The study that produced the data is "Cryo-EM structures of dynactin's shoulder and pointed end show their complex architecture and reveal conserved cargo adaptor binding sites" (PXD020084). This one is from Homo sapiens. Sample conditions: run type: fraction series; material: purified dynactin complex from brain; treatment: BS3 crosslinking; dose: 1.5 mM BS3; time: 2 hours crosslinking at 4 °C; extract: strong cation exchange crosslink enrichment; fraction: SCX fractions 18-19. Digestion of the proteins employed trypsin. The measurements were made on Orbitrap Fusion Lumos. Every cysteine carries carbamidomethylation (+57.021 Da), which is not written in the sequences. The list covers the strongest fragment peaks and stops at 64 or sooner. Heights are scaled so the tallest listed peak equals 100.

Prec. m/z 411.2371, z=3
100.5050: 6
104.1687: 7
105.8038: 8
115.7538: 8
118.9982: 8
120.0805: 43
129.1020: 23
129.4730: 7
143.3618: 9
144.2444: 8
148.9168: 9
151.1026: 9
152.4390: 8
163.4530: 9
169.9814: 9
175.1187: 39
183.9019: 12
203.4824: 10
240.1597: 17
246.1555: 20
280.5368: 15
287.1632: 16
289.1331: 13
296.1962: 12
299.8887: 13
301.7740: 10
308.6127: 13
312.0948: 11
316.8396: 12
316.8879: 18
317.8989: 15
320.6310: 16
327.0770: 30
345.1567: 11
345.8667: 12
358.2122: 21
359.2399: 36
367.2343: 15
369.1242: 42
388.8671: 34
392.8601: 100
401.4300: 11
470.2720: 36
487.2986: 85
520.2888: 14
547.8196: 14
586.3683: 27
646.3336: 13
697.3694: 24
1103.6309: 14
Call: CKPIFVQIAR
Certainty: 0.99
Modified residues: only the fixed ones
Calculated mass: 1230.6907 Da
Error: -1.0 ppm
Explained intensity: 36%
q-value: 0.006
Protein match: Probable E3 ubiquitin-protein ligase HERC1 (HERC1, Q15751)
Organism: Homo sapiens
Peak annotations:
- imm. F, 120.0805
- y1, 175.1187
- y2, 246.1555
- b2, 289.1331
- int(PIF), 358.2122
- y3, 359.2399
- y4-NH3, 470.2720
- y4, 487.2986
- b9-H2O^2, 520.2888
- y5, 586.3683
- b5, 646.3336